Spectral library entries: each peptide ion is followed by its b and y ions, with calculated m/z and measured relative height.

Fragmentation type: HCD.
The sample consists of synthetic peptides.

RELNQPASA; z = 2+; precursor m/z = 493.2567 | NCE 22
(177.09, 45%) (y2); (321.17, 17%) (b5++); (345.18, 44%) (y4); (369.70, 33%) (b6++);
(399.24, 3%) (b3); (405.22, 44%) (b7++); (448.73, 47%) (b8++); (473.24, 2%) (y5);
(513.28, 5%) (b4); (641.34, 100%) (b5); (809.43, 62%) (b7); (896.46, 3%) (b8)

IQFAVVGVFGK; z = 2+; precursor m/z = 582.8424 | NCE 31
(147.11, 3%) (y1); (204.13, 9%) (y2); (242.15, 80%) (b2); (303.68, 1%) (y6++);
(351.20, 33%) (y3); (353.22, 1%) (y7++); (389.22, 12%) (b3); (450.27, 7%) (y4);
(460.26, 5%) (b4); (462.27, 1%) (y9++); (507.29, 34%) (y5); (526.30, 1%) (y10++);
(559.32, 2%) (b5); (606.36, 36%) (y6); (658.39, 1%) (b6); (705.43, 21%) (y7);
(715.41, 1%) (b7); (776.47, 33%) (y8); (814.48, 1%) (b8); (923.53, 100%) (y9);
(1051.59, 5%) (y10)

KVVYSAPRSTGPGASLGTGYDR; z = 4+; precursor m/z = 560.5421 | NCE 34
(175.12, 42%) (y1); (228.17, 10%) (b2); (290.15, 6%) (y2); (306.14, 2%) (y5++);
(327.24, 10%) (b3); (434.24, 2%) (b13+++); (453.21, 13%) (y3); (486.93, 5%) (b15+++);
(490.30, 5%) (b4); (510.23, 37%) (y4); (554.94, 2%) (y17+++); (573.82, 36%) (b11++);
(577.33, 3%) (b5); (611.28, 25%) (y5); (638.31, 3%) (y19+++); (648.37, 6%) (b6);
(650.85, 48%) (b13++); (668.30, 100%) (y6); (686.37, 31%) (b14++); (704.36, 5%) (y21+++);
(729.89, 38%) (b15++); (781.38, 11%) (y7); (1146.63, 4%) (b11)

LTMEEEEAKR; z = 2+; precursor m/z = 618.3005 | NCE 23
(175.12, 12%) (y1); (215.14, 33%) (b2); (374.25, 9%) (y3); (475.22, 4%) (b4);
(503.29, 9%) (y4); (511.23, 100%) (y8++); (561.76, 60%) (y9++); (604.26, 3%) (b5);
(632.34, 20%) (y5); (733.31, 4%) (b6); (761.38, 30%) (y6); (862.35, 3%) (b7);
(890.42, 38%) (y7); (1021.46, 55%) (y8); (1122.51, 9%) (y9)

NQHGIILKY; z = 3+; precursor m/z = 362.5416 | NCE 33
(182.08, 18%) (y1); (190.59, 1%) (b3++); (212.13, 3%) (y3++); (243.11, 2%) (b2);
(268.68, 7%) (y4++); (310.18, 100%) (y2); (380.17, 6%) (b3); (422.26, 2%) (y7++);
(423.26, 68%) (y3); (437.19, 21%) (b4); (486.29, 1%) (y8++); (536.34, 16%) (y4);
(550.27, 10%) (b5); (663.36, 1%) (b6); (706.45, 1%) (y6)

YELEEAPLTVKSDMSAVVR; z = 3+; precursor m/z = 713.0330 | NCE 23
(175.12, 1%) (y1); (293.11, 64%) (b2); (406.20, 12%) (b3); (444.29, 1%) (y4);
(496.76, 2%) (y9++); (531.32, 1%) (y5); (535.24, 7%) (b4); (546.30, 1%) (y10++);
(596.82, 2%) (y11++); (653.36, 1%) (y12++); (662.37, 2%) (y6); (664.28, 3%) (b5);
(701.89, 29%) (y13++); (735.32, 3%) (b6); (737.41, 23%) (y14++); (777.39, 1%) (y7);
(801.93, 40%) (y15++); (864.42, 4%) (y8); (866.45, 48%) (y16++); (922.99, 100%) (y17++);
(987.51, 8%) (y18++); (992.52, 2%) (y9); (1091.59, 1%) (y10)

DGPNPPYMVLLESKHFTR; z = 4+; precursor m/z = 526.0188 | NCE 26
(173.06, 1%) (b2); (175.12, 2%) (y1); (280.65, 2%) (y4++); (377.55, 8%) (y9+++);
(384.15, 6%) (b4); (388.21, 4%) (y6++); (410.57, 5%) (y10+++); (452.74, 8%) (y7++);
(454.25, 3%) (y11+++); (481.20, 2%) (b5); (509.28, 31%) (y8++); (540.96, 7%) (y13+++);
(565.82, 46%) (y9++); (573.31, 100%) (y14+++); (578.26, 3%) (b6); (611.32, 5%) (y15+++);
(615.35, 42%) (y10++); (643.67, 7%) (y16+++); (680.87, 16%) (y11++); (741.32, 9%) (b7);
(762.41, 3%) (y12++); (810.93, 9%) (y13++); (859.46, 6%) (y14++); (872.36, 8%) (b8);
(971.43, 2%) (b9)